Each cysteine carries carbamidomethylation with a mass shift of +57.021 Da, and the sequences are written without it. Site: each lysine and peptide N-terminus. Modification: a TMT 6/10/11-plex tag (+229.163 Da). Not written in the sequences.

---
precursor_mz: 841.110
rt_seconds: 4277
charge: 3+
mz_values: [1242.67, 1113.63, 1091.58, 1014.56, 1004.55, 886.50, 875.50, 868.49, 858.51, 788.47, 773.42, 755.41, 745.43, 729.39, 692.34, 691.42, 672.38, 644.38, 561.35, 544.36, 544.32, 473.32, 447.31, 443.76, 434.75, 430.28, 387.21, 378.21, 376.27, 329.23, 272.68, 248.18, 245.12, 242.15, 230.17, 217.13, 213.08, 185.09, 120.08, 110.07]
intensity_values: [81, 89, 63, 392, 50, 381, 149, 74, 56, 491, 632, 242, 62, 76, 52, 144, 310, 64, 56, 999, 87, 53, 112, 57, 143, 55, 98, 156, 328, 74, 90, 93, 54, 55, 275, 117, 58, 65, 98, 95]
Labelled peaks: 120.08 [imm(F)]; 185.09 [internal SP]; 217.13 [internal PF-CO]; 230.17 [tag ion]; 242.15 [internal IQ]; 245.12 [internal PF]; 272.68 [y3++]; 329.23 [b1]; 376.27 [y1]; 430.28 [b2]; 447.31 [y2]; 544.32 [b4]; 544.36 [y3]; 644.38 [a5]; 672.38 [b5]; 691.42 [y4]; 745.43 [a6]; 755.41 [b6-H2O]; 773.42 [b6]; 788.47 [y5]; 858.51 [a7]; 868.49 [b7-H2O]; 875.50 [y6]; 886.50 [b7]; 1004.55 [y7]; 1014.56 [b8]; 1091.58 [y8]; 1113.63 [b9]; 1242.67 [b10]
Rank 1: VTGGQTIQVETSSESPFPAK
ID confidence: very strong
PTMs: only the fixed ones
Monoisotopic mass: 2520.3477 Da
Share of listed intensity explained: 86%
Bonds covered: 17 of 19
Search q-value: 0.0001
From protein: Microtubule-associated protein 2 (Map2, P20357)

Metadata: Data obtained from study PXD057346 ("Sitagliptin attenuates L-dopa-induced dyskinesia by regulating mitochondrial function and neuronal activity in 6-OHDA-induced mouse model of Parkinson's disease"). Source species: Mus musculus. Striatal proteins digested on S-Trap with trypsin/LysC, TMT 11-plex labelled, pooled, high-pH reversed-phase fractionated into 24 fractions; nanoLC on C18 with Orbitrap Exploris 240 plus FAIMS Pro (CV -45/-60), HCD MS/MS. Recorded for this sample: run type: fraction series; material: striatum; mixed conditions: vehicle + L-dopa and sitagliptin + L-dopa; fraction: fraction 01. Digested with trypsin. The fragmentation method was HCD, and the measurements were made on Orbitrap Exploris 240.